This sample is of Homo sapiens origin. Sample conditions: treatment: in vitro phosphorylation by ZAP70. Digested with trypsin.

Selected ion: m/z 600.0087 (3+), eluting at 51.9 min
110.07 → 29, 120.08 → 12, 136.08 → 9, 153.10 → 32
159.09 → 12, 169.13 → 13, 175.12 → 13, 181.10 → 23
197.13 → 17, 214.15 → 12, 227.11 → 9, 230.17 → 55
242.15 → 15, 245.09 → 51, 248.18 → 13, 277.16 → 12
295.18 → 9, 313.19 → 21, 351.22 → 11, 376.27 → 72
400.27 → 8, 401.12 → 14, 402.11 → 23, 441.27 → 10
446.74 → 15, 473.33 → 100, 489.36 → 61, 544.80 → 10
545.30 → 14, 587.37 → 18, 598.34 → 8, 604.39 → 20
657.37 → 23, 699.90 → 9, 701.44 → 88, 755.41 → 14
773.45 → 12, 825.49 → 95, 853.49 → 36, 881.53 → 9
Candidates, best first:
  SRLQTAPVPM[Oxidation]PDLK[TMT6plex]	90%
Chemical formula: C76[13C]4H137N20[15N]O23S | Calculated monoisotopic mass: 1797.0021 Da | Precursor error: +1.2 ppm | Matched intensity: 47% | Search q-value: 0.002 | Order not fixed by the main ion series: S1-A6, P7-V8, P9-M10
Peak labels:
376.27 y1
489.36 y2
604.39 y3
701.44 y4
351.22 y4^2+
657.37 b6
853.49 b8
881.53 y6-CH4SO
227.11 b2-NH3
825.49 a8
230.17 tag ion